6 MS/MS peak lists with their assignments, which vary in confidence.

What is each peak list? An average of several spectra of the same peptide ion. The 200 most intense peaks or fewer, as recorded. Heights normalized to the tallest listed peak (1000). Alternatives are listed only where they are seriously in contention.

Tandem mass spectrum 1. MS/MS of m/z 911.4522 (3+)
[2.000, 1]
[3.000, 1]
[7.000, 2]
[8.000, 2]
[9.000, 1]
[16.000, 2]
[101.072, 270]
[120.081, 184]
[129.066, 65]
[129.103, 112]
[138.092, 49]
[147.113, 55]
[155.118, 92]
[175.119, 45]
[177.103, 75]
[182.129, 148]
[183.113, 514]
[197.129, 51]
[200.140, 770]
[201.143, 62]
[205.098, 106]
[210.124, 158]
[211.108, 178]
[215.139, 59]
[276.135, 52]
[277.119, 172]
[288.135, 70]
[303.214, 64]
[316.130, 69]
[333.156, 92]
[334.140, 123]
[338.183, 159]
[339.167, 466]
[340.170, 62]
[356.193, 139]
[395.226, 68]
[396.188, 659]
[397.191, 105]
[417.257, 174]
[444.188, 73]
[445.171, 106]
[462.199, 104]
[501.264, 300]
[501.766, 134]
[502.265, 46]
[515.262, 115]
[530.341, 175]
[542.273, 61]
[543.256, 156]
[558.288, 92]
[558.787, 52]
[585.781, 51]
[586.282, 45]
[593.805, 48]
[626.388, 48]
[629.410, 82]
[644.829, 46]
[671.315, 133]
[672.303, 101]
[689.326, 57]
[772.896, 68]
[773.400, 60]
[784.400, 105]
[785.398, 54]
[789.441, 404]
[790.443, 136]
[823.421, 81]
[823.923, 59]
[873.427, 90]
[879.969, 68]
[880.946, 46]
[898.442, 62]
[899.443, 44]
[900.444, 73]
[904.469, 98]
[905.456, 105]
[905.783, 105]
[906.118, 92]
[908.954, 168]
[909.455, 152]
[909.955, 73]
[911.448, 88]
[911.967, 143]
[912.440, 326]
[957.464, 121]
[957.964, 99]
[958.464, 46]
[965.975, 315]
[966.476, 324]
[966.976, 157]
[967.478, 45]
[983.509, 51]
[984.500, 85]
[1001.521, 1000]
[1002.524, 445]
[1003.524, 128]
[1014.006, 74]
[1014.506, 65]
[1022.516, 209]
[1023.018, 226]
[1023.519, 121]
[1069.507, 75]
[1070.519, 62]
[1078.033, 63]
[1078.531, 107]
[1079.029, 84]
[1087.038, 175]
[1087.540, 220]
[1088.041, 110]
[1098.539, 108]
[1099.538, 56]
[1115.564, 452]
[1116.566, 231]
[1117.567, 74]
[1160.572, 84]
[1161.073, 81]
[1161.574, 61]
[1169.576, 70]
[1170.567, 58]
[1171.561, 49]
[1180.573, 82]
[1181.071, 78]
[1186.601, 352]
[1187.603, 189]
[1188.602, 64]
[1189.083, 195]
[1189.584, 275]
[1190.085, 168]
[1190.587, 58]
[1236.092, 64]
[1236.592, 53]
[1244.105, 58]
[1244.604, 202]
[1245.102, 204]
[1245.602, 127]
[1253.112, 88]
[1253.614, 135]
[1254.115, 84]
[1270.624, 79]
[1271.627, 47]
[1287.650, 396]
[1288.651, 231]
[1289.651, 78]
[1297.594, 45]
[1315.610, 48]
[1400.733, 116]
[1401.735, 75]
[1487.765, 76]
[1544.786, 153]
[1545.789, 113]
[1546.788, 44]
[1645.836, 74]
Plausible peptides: {"QVQGFEINGNTGSLTANPDC[Carbamidomethyl]VINRK": 0.99}
Annotation:
a1	101.072
F immonium	120.081
y1-H2O	129.103
y1	147.113
internal GF-CO	177.103
internal LT-H2O	197.129
a2	200.140
a2 isotope	201.143
internal GF	205.098
b2-H2O	210.124
b2-NH3	211.108
internal LT	215.139
internal FE	277.119
y2	303.214
internal GFE-H2O	316.130
internal QGF	333.156
internal GFE	334.140
b3-H2O	338.183
b3-NH3	339.167
b3-NH3 isotope	340.170
b3	356.193
y6^2	395.226
b4-NH3	396.188
b4-NH3 isotope	397.191
y3	417.257
internal QGFE	462.199
y8^2	501.264
y8^2 isotope	501.766
y8^2 2nd isotope	502.265
y4	530.341
b5-H2O	542.273
b5-NH3	543.256
y9^2	558.288
y9^2 isotope	558.787
y10^2	593.805
y5	629.410
b6-H2O	671.315
b6-NH3	672.303
b6	689.326
y14^2	772.896
y14^2 isotope	773.400
b7-H2O	784.400
b7-H2O isotope	785.398
y6	789.441
y6 isotope	790.443
y15^2	823.421
y15^2 isotope	823.923
b8-H2O	898.442
b8-H2O isotope	899.443
y17-NH3^2	900.444
y7	904.469
precursor-H2O^3	905.456
precursor-H2O^3 isotope	905.783
precursor-H2O^3 2nd isotope	906.118
y17^2	908.954
y17^2 isotope	909.455
y17^2 2nd isotope	909.955
precursor^3	911.448
y18-NH3^2	957.464
y18-NH3^2 isotope	957.964
y18-NH3^2 2nd isotope	958.464
y18^2	965.975
y18^2 isotope	966.476
y18^2 2nd isotope	966.976
y18^2 3rd isotope	967.478
y8-H2O	983.509
y8-NH3	984.500
y8	1001.521
y8 isotope	1002.524
y8 2nd isotope	1003.524
y19-NH3^2	1014.006
y19-NH3^2 isotope	1014.506
y19^2	1022.516
y19^2 isotope	1023.018
y19^2 2nd isotope	1023.519
b10-H2O	1069.507
b10-H2O isotope	1070.519
y20-H2O^2	1078.033
y20-NH3^2	1078.531
y20-NH3^2 isotope	1079.029
y20^2	1087.038
y20^2 isotope	1087.540
y20^2 2nd isotope	1088.041
y9-NH3	1098.539
y9-NH3 isotope	1099.538
y9	1115.564
y9 isotope	1116.566
y9 2nd isotope	1117.567
y21^2	1160.572
y21^2 isotope	1161.073
y21^2 2nd isotope	1161.574
y10-NH3	1169.576
y10-NH3 isotope	1170.567
y10-NH3 2nd isotope	1171.561
y22-NH3^2	1180.573
y22-NH3^2 isotope	1181.071
y10	1186.601
y10 isotope	1187.603
y10 2nd isotope	1188.602
y22^2	1189.083
y22^2 isotope	1189.584
y22^2 2nd isotope	1190.085
y22^2 3rd isotope	1190.587
y23-H2O^2	1244.105
y23-NH3^2	1244.604
y23-NH3^2 isotope	1245.102
y23-NH3^2 2nd isotope	1245.602
y23^2	1253.112
y23^2 isotope	1253.614
y23^2 2nd isotope	1254.115
y11-NH3	1270.624
y11-NH3 isotope	1271.627
y11	1287.650
y11 isotope	1288.651
y11 2nd isotope	1289.651
y12	1400.733
y12 isotope	1401.735
y13	1487.765
y14	1544.786
y14 isotope	1545.789
y14 2nd isotope	1546.788
y15	1645.836

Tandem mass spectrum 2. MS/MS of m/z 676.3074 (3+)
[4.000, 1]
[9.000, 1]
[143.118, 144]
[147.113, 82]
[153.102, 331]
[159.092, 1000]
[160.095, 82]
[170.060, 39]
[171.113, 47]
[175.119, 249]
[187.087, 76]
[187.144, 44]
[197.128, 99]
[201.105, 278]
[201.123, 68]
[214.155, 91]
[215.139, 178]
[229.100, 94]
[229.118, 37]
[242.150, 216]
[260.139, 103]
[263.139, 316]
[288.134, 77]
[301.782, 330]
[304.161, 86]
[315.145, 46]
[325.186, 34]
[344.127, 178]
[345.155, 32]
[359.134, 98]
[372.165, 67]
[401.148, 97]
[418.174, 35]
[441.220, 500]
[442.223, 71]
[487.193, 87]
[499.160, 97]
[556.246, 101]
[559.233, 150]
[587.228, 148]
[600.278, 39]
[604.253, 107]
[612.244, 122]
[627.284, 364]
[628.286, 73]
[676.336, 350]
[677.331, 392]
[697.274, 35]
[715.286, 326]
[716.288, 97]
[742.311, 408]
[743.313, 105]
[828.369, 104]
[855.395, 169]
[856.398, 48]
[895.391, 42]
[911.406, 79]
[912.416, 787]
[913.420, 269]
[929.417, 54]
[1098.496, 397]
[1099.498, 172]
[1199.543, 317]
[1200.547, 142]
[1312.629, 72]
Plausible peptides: {"PMDGWQITWGLDADHER": 0.99}
Annotation:
internal GL-CO	143.118
W immonium	159.092
W immonium isotope	160.095
internal GL	171.113
y1	175.119
internal IT-CO	187.144
internal IT-H2O	197.128
a2	201.105
internal LD-CO	201.123
internal QI-CO	214.155
internal IT	215.139
b2	229.100
internal LD	229.118
internal QI	242.150
internal TW-CO	260.139
internal TW	288.134
y2	304.161
internal WQ	315.145
b3	344.127
internal TWG	345.155
internal DGW	359.134
internal GWQ	372.165
b4	401.148
y3	441.220
y3 isotope	442.223
internal DGWQ	487.193
y4	556.246
a5	559.233
b5	587.228
y10^2	600.278
y5	627.284
y5 isotope	628.286
b6-H2O	697.274
b6	715.286
b6 isotope	716.288
y6	742.311
y6 isotope	743.313
b7	828.369
y7	855.395
y7 isotope	856.398
y8-NH3	895.391
b8-H2O	911.406
y8	912.416
y8 isotope	913.420
b8	929.417
y9	1098.496
y9 isotope	1099.498
y10	1199.543
y10 isotope	1200.547
y11	1312.629

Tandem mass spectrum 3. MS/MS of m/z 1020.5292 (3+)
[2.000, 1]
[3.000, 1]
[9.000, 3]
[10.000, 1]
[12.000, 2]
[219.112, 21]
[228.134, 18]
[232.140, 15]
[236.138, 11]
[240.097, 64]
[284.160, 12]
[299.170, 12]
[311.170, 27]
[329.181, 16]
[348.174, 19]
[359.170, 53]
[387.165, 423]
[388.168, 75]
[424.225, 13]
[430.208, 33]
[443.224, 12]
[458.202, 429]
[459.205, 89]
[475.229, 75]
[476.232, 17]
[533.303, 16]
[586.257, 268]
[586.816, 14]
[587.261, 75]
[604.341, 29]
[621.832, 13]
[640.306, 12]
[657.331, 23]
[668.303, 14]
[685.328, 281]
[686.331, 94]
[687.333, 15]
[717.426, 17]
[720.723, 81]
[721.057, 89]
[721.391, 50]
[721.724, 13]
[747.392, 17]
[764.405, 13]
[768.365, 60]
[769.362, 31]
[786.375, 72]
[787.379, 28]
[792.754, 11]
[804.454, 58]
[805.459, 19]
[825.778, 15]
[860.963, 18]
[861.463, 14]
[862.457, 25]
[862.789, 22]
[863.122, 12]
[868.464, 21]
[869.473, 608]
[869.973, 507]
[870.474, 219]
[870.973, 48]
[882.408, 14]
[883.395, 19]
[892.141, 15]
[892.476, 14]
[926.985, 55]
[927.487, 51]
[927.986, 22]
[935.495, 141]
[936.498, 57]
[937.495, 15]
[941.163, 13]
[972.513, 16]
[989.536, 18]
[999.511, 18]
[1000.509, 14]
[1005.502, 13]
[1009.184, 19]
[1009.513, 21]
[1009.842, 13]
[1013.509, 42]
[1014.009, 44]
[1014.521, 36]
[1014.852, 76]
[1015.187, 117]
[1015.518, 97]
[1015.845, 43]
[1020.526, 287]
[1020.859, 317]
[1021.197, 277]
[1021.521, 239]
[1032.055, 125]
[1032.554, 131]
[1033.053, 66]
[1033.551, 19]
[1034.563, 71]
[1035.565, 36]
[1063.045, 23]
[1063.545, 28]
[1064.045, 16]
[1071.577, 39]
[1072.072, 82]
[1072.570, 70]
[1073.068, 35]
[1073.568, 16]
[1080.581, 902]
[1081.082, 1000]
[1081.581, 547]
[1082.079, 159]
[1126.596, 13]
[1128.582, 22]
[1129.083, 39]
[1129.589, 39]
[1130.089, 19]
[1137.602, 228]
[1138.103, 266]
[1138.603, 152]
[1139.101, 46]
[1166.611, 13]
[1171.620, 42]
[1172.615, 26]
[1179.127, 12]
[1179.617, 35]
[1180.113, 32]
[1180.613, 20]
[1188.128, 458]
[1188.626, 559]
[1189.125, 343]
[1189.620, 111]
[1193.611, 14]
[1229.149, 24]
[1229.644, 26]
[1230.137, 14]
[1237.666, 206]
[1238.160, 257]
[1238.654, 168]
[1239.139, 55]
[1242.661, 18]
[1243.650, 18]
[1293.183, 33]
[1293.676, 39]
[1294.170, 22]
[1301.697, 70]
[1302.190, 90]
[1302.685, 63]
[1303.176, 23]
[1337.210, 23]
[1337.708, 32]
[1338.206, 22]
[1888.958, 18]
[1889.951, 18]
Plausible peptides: {"Q[Gln->pyro-Glu]QFAQVTNPPIDPLREAHVMSLATSIGR": 0.99}
Annotation:
internal FA	219.112
internal QV	228.134
y2	232.140
b2	240.097
internal AQV	299.170
internal QVT-H2O	311.170
internal QVT	329.181
a3	359.170
b3	387.165
b3 isotope	388.168
a4	430.208
internal QVTN	443.224
b4	458.202
b4 isotope	459.205
internal QFAQ	475.229
internal QFAQ isotope	476.232
y5	533.303
b5	586.257
b5 isotope	587.261
y6	604.341
y12^2	621.832
a6	657.331
b6-NH3	668.303
b6	685.328
b6 isotope	686.331
b6 2nd isotope	687.333
y7	717.426
y14^2	764.405
b7-H2O	768.365
b7-H2O isotope	769.362
b7	786.375
b7 isotope	787.379
y8	804.454
y8 isotope	805.459
y16-NH3^2	860.963
y16-NH3^2 isotope	861.463
y16^2	869.473
y16^2 isotope	869.973
y16^2 2nd isotope	870.474
y16^2 3rd isotope	870.973
b8-H2O	882.408
b8-NH3	883.395
y17^2	926.985
y17^2 isotope	927.487
y17^2 2nd isotope	927.986
y9	935.495
y9 isotope	936.498
y9 2nd isotope	937.495
b18^2	1013.509
b18^2 isotope	1014.009
b18^2 2nd isotope	1014.521
precursor-NH3^3	1014.852
precursor-NH3^3 isotope	1015.187
precursor-NH3^3 2nd isotope	1015.518
precursor-NH3^3 3rd isotope	1015.845
precursor^3	1020.526
precursor^3 isotope	1020.859
precursor^3 2nd isotope	1021.197
precursor^3 3rd isotope	1021.521
y19^2	1032.055
y19^2 isotope	1032.554
y19^2 2nd isotope	1033.053
y19^2 3rd isotope	1033.551
y10	1034.563
y10 isotope	1035.565
b19^2	1063.045
b19^2 isotope	1063.545
b19^2 2nd isotope	1064.045
y20-H2O^2	1071.577
y20-NH3^2	1072.072
y20-NH3^2 isotope	1072.570
y20-NH3^2 2nd isotope	1073.068
y20-NH3^2 3rd isotope	1073.568
y20^2	1080.581
y20^2 isotope	1081.082
y20^2 2nd isotope	1081.581
y20^2 3rd isotope	1082.079
y21-NH3^2	1129.083
y21-NH3^2 isotope	1129.589
y21-NH3^2 2nd isotope	1130.089
y21^2	1137.602
y21^2 isotope	1138.103
y21^2 2nd isotope	1138.603
y21^2 3rd isotope	1139.101
y11	1171.620
y11 isotope	1172.615
y22-H2O^2	1179.127
y22-NH3^2	1179.617
y22-NH3^2 isotope	1180.113
y22-NH3^2 2nd isotope	1180.613
y22^2	1188.128
y22^2 isotope	1188.626
y22^2 2nd isotope	1189.125
y22^2 3rd isotope	1189.620
y23-NH3^2	1229.149
y23-NH3^2 isotope	1229.644
y23-NH3^2 2nd isotope	1230.137
y23^2	1237.666
y23^2 isotope	1238.160
y23^2 2nd isotope	1238.654
y23^2 3rd isotope	1239.139
y12	1242.661
y12 isotope	1243.650
y24-NH3^2	1293.183
y24-NH3^2 isotope	1293.676
y24-NH3^2 2nd isotope	1294.170
y24^2	1301.697
y24^2 isotope	1302.190
y24^2 2nd isotope	1302.685
y24^2 3rd isotope	1303.176
y25^2	1337.210
y25^2 isotope	1337.708
y25^2 2nd isotope	1338.206
b17	1888.958
b17 isotope	1889.951

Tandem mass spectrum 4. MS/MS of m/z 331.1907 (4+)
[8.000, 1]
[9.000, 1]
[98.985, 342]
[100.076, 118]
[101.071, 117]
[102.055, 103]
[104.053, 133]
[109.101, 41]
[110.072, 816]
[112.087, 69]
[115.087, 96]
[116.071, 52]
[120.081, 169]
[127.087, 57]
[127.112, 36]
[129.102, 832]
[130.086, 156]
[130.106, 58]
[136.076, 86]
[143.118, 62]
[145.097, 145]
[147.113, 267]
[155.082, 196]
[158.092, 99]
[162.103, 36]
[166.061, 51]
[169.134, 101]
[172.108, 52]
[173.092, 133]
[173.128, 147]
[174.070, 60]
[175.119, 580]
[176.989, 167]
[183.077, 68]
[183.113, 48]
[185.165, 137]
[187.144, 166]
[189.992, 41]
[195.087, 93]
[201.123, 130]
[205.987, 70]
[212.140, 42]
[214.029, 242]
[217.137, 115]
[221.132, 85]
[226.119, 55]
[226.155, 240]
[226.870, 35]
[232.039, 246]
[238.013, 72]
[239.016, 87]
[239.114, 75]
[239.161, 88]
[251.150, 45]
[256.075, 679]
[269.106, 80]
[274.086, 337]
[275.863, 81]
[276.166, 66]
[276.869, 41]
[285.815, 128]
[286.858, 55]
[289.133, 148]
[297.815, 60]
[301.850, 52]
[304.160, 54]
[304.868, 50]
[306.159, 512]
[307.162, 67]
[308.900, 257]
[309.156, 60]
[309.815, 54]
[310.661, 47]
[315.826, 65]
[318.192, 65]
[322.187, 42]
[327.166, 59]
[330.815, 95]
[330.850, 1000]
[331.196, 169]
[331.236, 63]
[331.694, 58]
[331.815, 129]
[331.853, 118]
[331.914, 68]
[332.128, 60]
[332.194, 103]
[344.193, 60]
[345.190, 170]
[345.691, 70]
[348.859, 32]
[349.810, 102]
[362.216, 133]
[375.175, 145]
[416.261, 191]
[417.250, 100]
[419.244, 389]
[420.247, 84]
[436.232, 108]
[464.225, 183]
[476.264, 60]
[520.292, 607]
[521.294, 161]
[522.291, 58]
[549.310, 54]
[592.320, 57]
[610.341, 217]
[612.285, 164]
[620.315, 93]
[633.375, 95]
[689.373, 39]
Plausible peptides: {"PKPGATHITIMR": 0.99}
Annotation:
M immonium	104.053
H immonium	110.072
R-NH3 immonium	112.087
y1-NH3	158.092
y1	175.119
internal PGA	226.119
b2	226.155
y2-NH3	289.133
y2	306.159
y2 isotope	307.162
internal PGAT	327.166
precursor^4	331.196
b7^2	345.190
b7^2 isotope	345.691
b4-H2O	362.216
y3	419.244
y3 isotope	420.247
internal PGATH	464.225
y4	520.292
y4 isotope	521.294
y4 2nd isotope	522.291
y5	633.375
b7	689.373

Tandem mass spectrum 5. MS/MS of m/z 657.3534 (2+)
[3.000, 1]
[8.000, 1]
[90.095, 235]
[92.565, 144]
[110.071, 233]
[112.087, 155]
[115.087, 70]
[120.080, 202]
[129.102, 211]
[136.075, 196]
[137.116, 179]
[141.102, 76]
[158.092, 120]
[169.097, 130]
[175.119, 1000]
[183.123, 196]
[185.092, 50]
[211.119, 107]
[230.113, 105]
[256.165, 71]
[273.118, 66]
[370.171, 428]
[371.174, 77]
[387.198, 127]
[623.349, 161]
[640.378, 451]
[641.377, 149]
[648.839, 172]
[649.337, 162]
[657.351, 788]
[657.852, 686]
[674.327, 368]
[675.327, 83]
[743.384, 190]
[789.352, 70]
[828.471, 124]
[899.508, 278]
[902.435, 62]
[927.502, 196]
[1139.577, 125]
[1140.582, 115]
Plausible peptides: {"RAALIDCLAPDR": 0.99}
Annotation:
R-NH3 immonium	112.087
internal AP-CO	141.102
y1-NH3	158.092
internal AP	169.097
y1	175.119
b2-NH3	211.119
internal AAL	256.165
y2-NH3	273.118
y3-NH3	370.171
y3-NH3 isotope	371.174
y3	387.198
b6-NH3	623.349
b6	640.378
b6 isotope	641.377
precursor-NH3^2	648.839
precursor-NH3^2 isotope	649.337
precursor^2	657.351
precursor^2 isotope	657.852
y6	674.327
y6 isotope	675.327
b7	743.384
y7	789.352
a9	899.508
y8	902.435
b9	927.502
b11	1139.577
b11 isotope	1140.582

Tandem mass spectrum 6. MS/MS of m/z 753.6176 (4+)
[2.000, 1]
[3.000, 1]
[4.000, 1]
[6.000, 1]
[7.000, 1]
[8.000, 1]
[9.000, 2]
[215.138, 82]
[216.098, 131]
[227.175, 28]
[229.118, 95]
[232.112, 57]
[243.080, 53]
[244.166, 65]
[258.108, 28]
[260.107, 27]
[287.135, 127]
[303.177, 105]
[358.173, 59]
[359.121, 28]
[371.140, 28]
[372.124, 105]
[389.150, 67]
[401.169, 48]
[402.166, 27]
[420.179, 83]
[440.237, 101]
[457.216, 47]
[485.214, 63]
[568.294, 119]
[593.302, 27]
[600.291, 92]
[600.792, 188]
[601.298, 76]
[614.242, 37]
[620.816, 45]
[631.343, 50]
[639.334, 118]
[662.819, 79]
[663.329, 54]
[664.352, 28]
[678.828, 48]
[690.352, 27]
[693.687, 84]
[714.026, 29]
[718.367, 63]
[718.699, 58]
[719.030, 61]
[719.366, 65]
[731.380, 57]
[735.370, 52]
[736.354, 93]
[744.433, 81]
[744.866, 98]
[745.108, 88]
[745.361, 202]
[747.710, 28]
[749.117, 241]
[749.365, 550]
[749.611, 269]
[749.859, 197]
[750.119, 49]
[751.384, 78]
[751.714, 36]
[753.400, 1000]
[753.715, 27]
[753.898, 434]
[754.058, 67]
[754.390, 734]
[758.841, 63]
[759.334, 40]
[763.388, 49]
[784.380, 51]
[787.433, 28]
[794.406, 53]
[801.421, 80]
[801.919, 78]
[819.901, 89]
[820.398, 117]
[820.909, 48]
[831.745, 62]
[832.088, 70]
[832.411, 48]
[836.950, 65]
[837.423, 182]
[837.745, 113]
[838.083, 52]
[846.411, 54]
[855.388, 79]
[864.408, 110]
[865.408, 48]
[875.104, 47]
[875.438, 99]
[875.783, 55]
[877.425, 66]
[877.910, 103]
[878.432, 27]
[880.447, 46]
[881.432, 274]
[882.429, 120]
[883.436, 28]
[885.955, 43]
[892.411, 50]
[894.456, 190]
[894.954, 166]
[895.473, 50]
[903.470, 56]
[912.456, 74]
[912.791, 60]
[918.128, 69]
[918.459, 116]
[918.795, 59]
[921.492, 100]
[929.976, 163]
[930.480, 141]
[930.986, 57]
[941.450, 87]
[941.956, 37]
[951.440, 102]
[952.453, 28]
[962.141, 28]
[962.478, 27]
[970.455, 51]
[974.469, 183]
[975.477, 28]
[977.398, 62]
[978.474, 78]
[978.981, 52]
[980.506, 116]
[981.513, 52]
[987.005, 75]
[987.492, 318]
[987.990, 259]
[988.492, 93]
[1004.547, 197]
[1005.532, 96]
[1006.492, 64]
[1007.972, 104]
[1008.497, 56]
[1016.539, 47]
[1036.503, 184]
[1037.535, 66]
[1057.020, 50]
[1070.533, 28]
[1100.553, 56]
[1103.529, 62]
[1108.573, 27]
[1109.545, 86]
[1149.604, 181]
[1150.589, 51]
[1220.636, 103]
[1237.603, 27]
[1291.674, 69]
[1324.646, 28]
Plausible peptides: {"QMEIEELKEKN[Deamidated]NSLSQEVQNAQHQR": 0.65, "QMEIEELKEKNN[Deamidated]SLSQEVQNAQHQR": 0.30}
Annotation, assuming the first:
a2	232.112
b2-NH3	243.080
b2	260.107
y2	303.177
internal KN[Deamidated]N	358.173
b3-H2O	371.140
b3-NH3	372.124
b3	389.150
y3	440.237
b4-NH3	485.214
y4	568.294
b5-NH3	614.242
b10-H2O^2	620.816
y5	639.334
y11^2	662.819
y11^2 isotope	663.329
b11-NH3^2	678.828
b12-H2O^2	735.370
y6-NH3	736.354
precursor-H2O^4	749.117
precursor-NH3^4	749.365
precursor-NH3^4 isotope	749.611
precursor-NH3^4 2nd isotope	749.859
precursor-NH3^4 3rd isotope	750.119
y19^3	751.384
y19^3 isotope	751.714
y20^3	794.406
y14^2	819.901
y14^2 isotope	820.398
y14^2 2nd isotope	820.909
y21^3	837.423
y21^3 isotope	837.745
y21^3 2nd isotope	838.083
b7-H2O	855.388
y7-NH3	864.408
y7-NH3 isotope	865.408
y22^3	875.104
y22^3 isotope	875.438
y22^3 2nd isotope	875.783
y15^2	877.425
y7	881.432
y7 isotope	882.429
y7 2nd isotope	883.436
y23^3	918.128
y23^3 isotope	918.459
y23^3 2nd isotope	918.795
y16^2	941.450
y16^2 isotope	941.956
y8	980.506
y8 isotope	981.513
b17-NH3^2	1007.972
b18-H2O^2	1057.020
y9	1109.545
y10	1237.603
y11	1324.646

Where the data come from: organism=Escherichia coli. MS2 fragmentation method: HCD.